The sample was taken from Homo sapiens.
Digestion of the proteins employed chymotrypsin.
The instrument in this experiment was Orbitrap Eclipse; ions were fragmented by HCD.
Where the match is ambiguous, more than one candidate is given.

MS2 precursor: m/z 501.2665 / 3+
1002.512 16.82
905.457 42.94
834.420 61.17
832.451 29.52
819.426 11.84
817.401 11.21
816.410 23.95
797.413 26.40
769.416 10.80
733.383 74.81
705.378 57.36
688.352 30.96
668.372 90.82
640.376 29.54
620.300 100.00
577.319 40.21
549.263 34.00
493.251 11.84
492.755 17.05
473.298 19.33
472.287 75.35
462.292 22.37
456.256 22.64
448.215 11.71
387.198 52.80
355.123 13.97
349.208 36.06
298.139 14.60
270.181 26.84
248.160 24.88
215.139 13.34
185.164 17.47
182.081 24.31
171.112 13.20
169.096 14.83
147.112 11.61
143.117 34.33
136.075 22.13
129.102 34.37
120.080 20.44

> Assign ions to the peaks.
147.112 (y1), 248.160 (y2), 349.208 (y3), 462.292 (y4), 577.319 (y5), 705.378 (y6), 834.420 (y7), 905.457 (y8), 1002.512 (y9), 387.198 (b3), 668.372 (b6), 797.413 (b7), 129.102 (y1-H2O), 688.352 (y6-NH3), 816.410 (y7-H2O), 817.401 (y7-NH3), 492.755 (y9-H2O 2+), 640.376 (a6), 769.416 (a7), 169.096 (internal PA), 215.139 (internal TL), 298.139 (internal PAE)

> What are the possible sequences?
- RETLPAEQDLTTK	0.99

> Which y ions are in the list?
y1, y2, y3, y4, y5, y6, y7, y8 and y9.

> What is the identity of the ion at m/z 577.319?
The peak at m/z 577.319 is assigned to y5, which represents the last 5 residues (DLTTK), charge 1+.

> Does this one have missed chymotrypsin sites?
1; cleavage was missed after L10.